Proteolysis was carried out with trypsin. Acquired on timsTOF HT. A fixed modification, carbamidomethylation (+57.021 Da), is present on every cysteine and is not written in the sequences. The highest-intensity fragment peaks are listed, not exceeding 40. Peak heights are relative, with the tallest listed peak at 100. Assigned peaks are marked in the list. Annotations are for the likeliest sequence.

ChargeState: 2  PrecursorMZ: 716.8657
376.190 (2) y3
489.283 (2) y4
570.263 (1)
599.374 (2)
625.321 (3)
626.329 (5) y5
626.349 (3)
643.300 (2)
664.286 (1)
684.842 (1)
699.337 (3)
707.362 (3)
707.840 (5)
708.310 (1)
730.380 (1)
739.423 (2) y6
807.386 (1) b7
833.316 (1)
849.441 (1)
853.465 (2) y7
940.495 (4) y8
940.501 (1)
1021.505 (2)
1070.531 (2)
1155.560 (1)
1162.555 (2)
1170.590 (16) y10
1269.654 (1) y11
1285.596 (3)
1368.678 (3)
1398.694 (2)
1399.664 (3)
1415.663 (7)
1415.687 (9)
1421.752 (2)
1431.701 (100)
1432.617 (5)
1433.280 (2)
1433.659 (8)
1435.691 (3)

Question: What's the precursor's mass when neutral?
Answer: (m/z − 1.00728) × 2 = 1431.717 Da.

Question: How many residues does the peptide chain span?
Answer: 12 amino acid residues.

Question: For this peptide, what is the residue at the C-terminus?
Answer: R, that is, arginine.

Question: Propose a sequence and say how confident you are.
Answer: YVTESNIHLNSR, 99%

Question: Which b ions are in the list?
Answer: b7.

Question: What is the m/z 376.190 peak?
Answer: The peak at m/z 376.190 belongs to y3, i.e. the last 3 residues (NSR), charge 1+.